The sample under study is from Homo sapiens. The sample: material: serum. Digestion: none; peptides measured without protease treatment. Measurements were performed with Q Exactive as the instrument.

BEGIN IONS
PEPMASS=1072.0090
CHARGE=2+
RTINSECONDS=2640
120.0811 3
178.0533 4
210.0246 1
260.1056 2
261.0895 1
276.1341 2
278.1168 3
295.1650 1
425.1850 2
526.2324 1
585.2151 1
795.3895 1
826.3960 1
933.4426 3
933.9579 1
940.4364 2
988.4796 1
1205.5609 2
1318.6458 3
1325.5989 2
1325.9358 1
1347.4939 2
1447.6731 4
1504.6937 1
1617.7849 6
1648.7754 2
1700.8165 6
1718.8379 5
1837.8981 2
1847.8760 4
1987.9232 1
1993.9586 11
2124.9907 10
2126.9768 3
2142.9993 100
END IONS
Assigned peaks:
y_2 278.12
y_3 425.19
y_4 526.23
b_5 585.22
b_7 826.40
b_8 940.44
b_10 1205.56
b_11 1318.65
b_12 1447.67
b_13 1504.69
b_14 1617.78
b_15 1718.84
b_17 1993.96
y_2-H2O 260.11
y_2-NH3 261.09
b_15-H2O 1700.82
b_16-H2O 1847.88
b_17-H2O 2+ 988.48
p 2143.00
imm F 120.08
Proposed peptide: [Gln->pyro-Glu]-QDTQEKLNHQLEGLTFQM (prob. 0.99)
Elemental formula: C92H143N25O32S | Monoisotopic mass: 2142.0052 Da | Bonds covered: 11 of 17 | From protein: Apolipoprotein A-IV (APOA4, P06727) | Protein positions: 228-245